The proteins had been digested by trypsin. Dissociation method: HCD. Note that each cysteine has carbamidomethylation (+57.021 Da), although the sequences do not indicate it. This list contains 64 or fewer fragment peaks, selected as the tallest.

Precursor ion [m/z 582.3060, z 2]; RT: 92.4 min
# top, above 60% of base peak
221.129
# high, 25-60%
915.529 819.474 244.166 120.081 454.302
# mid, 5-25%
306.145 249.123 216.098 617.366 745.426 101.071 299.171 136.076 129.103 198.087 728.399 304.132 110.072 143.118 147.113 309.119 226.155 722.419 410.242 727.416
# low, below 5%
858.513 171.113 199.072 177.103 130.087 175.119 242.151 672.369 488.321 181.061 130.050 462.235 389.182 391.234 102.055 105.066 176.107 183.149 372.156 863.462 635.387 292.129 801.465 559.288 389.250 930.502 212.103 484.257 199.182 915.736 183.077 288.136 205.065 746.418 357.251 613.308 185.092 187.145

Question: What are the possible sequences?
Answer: [+42.0106]-SSQPSFVTIR
Estimated probability: 99%

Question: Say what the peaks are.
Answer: 819.474 y7+; 120.081 immonium F; 101.071 immonium Q; 722.419 y6+; 410.242 y7++; 199.072 b2-H2O+; 175.119 y1+; 488.321 y4+; 130.050 b1+; 102.055 a1+; 635.387 y5+; 801.465 y7-H2O+; 389.250 y3+; 930.502 y8-NH3+

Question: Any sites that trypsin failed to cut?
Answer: No site was missed.

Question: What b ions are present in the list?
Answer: b1.